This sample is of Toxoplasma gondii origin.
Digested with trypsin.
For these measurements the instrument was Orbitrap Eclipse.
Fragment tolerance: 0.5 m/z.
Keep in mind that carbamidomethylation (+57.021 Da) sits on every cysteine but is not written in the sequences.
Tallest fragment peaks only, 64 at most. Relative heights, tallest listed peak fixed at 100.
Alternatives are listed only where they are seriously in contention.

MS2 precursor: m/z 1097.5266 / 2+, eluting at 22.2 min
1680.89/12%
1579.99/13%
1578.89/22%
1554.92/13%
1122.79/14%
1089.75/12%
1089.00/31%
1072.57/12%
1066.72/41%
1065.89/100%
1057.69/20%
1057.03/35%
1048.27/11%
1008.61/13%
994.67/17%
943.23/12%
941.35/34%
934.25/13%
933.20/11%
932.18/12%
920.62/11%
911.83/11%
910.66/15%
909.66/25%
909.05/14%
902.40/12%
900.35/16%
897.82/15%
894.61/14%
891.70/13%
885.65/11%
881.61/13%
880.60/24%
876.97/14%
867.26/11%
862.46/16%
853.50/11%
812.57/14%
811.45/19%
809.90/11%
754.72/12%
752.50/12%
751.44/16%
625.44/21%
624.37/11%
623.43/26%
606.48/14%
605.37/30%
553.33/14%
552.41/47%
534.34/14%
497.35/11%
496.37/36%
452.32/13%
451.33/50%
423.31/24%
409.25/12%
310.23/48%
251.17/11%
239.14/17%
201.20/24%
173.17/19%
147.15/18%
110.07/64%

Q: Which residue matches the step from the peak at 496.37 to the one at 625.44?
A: The gap is 129.07, which matches glutamate (E), residue mass 129.04.

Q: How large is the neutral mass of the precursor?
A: The neutral mass is 2193.039 Da, from (m/z − 1.00728) × 2.

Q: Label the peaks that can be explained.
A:
* 147.15 = y1 +K
* 310.23 = y2 +Y
* 409.25 = y3 +V
* 496.37 = y4 +S
* 625.44 = y5 +E
* 811.45 = y7 +GE
* 1072.57 = y9 +NM[Oxidation]
* 941.35 = y16^2+
* 201.20 = b2 +SL
* 451.33 = b4 +IH
* 552.41 = b5 +T
* 623.43 = b6 +A
* 751.44 = b7 +Q
* 880.60 = b8 +E
* 994.67 = b9 +N
* 1122.79 = b10 +K
* 943.23 = b17^2+
* 932.18 = y16-18^2+
* 534.34 = b5-18
* 605.37 = b6-18
* 862.46 = b8-18
* 1680.89 = b15-18
* 173.17 = a2
* 423.31 = a4
* 1089.00 = precursor-18^2+
* 110.07 = imm. H
* 452.32 = b4 isotope
* 497.35 = y4 isotope
* 553.33 = b5 isotope
* 606.48 = b6-18 isotope
* 624.37 = b6 isotope
* 881.61 = b8 isotope

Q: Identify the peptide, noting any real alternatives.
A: SLIHTAQENKNM[Oxidation]GEESVYK (confidence 99%)

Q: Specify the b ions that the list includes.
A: b2, b4, b5, b6, b7, b8, b9, b10 and b17.

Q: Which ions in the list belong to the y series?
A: y1, y2, y3, y4, y5, y7, y9 and y16.

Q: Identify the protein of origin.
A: Uncharacterized protein (TGME49_231410, A0A125YYF7), residues 302 to 320.